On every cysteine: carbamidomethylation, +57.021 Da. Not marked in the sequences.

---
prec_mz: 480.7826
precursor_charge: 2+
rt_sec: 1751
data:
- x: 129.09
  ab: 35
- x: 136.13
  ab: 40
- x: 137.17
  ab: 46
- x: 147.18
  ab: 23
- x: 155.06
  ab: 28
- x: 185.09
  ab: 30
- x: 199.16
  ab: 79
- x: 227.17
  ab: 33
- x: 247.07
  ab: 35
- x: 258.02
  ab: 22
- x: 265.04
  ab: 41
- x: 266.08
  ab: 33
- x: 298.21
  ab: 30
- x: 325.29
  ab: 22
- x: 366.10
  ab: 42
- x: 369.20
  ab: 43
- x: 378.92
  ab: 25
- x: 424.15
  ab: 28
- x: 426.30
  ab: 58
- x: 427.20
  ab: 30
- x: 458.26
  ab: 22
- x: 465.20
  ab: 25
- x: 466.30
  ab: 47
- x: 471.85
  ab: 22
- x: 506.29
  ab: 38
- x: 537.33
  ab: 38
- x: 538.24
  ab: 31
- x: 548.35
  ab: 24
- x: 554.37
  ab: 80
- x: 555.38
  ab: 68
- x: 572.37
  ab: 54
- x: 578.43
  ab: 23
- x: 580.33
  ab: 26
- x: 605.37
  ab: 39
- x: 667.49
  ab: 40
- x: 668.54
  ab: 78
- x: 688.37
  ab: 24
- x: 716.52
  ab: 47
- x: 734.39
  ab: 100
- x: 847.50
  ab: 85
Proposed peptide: ILEVHVDK[Label:13C(6)15N(2)] (99%)
Modified residues: a heavy SILAC label on K8
Molecular formula: C37[13C]6H73N9[15N]2O13
Monoisotopic mass: 959.5531 Da
Share of listed intensity explained: 33%
Bonds covered: 6 of 7
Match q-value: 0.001
Protein's organism: Homo sapiens
Observed mass: 959.551 Da
Order taken from the database: V6-D7
Assignments: 137.17 = y1-H2O | 155.06 = y1 | 199.16 = a2 | 227.17 = b2 | 369.20 = y3 | 424.15 = y7²⁺ | 471.85 = prec-H2O²⁺ | 506.29 = y4 | 605.37 = y5 | 734.39 = y6 | 847.50 = y7

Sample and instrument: Sample origin: Homo sapiens. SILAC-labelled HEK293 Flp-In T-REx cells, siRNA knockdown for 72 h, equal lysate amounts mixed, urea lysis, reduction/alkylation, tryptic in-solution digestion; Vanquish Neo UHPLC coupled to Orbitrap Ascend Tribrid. Sample conditions: strain: HEK293 Flp-In T-REx; material: whole cell lysate; medium: SILAC DMEM high glucose with 10% dialyzed FBS; time: 72 h after siRNA transfection; silac mix: TRABD siRNA versus non-targeting siRNA. Enzyme used for proteolysis: trypsin. How were the spectra acquired? On Orbitrap Ascend, using HCD. Fragments were measured at unit resolution, so match them within 0.5 m/z.